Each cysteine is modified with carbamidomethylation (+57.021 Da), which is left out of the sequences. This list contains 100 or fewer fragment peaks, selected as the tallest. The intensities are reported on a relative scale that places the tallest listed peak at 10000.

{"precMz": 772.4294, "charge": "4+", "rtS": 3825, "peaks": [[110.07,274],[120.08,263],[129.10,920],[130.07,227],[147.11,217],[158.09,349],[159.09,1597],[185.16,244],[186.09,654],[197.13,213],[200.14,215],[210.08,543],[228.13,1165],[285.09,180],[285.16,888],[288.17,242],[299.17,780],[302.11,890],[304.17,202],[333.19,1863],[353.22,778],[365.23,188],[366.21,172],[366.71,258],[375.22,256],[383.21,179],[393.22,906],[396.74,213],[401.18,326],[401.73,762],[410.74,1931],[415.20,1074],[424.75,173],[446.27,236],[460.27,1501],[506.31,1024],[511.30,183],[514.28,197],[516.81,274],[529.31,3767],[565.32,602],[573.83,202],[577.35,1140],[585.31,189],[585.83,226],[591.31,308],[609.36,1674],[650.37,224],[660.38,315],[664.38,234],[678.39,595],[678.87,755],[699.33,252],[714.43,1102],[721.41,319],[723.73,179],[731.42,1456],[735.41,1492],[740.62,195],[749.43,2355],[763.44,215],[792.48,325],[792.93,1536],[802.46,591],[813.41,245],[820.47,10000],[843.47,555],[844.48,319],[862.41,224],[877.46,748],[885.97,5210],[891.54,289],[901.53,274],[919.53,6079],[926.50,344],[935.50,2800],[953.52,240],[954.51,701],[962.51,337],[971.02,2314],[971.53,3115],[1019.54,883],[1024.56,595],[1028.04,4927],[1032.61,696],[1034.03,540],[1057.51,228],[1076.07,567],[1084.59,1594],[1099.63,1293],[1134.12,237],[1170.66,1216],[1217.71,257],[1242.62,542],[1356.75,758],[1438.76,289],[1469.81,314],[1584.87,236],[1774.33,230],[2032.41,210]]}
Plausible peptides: {"GVVHLATAAVLNAVWDLWAKQEGKPVWK": "near certain"}
Chemical formula: C146H224N38O36
Calculated mass: 3085.6865 Da
Precursor error: +0.6 ppm
Matched intensity: 90%
Protein match: Mitochondrial enolase superfamily member 1 (ENOSF1, Q7L5Y1)
Observed mass: 3085.688 Da
Order not fixed by the main ion series: G1-H4, G23-K24, P25-V26
What each peak is: 147.11 = y1 +K | 333.19 = y2 +W | 529.31 = y4 +PV | 714.43 = y6 +GK | 843.47 = y7 +E | 971.53 = y8 +Q | 1099.63 = y9 +K | 1170.66 = y10 +A | 585.83 = y10²⁺ | 1356.75 = y11 +W | 678.87 = y11²⁺ | 1469.81 = y12 +L | 735.41 = y12²⁺ | 1584.87 = y13 +D | 792.93 = y13²⁺ | 885.97 = y14²⁺ +W | 935.50 = y15²⁺ +V | 971.02 = y16²⁺ +A | 1028.04 = y17²⁺ +N | 1084.59 = y18²⁺ +L | 1134.12 = y19²⁺ +V | 393.22 = b4 | 506.31 = b5 +L | 577.35 = b6 +A | 678.39 = b7 +T | 749.43 = b8 +A | 375.22 = b8²⁺ | 820.47 = b9 +A | 410.74 = b9²⁺ | 919.53 = b10 +V | 460.27 = b10²⁺ | 1032.61 = b11 +L | 516.81 = b11²⁺ | 573.83 = b12²⁺ +N | 1217.71 = b13 +A | 609.36 = b13²⁺ | 511.30 = y4-H2O | 953.52 = y8-H2O | 954.51 = y8-NH3 | 877.46 = y14-NH3²⁺ | 926.50 = y15-H2O²⁺ | 962.51 = y16-NH3²⁺ | 1019.54 = y17-NH3²⁺ | 1076.07 = y18-NH3²⁺ | 660.38 = b7-H2O | 731.42 = b8-H2O | 366.21 = b8-H2O²⁺ | 802.46 = b9-H2O | 401.73 = b9-H2O²⁺ | 901.53 = b10-H2O | 565.32 = b12-NH3²⁺ | 650.37 = b14-NH3²⁺ | 129.10 = a2 | 365.23 = a4 | 792.48 = a9 | 891.54 = a10 | 158.09 = int NA-CO | 186.09 = int NA | 197.13 = int PV | 200.14 = int AK | 228.13 = int LN | 285.16 = int NAV | 299.17 = int LNA | 302.11 = int WD | 383.21 = int PVW | 401.18 = int VWD | 415.20 = int WDL | 514.28 = int WAKQ | 110.07 = immonium H | 159.09 = immonium W

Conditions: Taxon: Homo sapiens. Digestion: trypsin. Method used for fragmentation: HCD.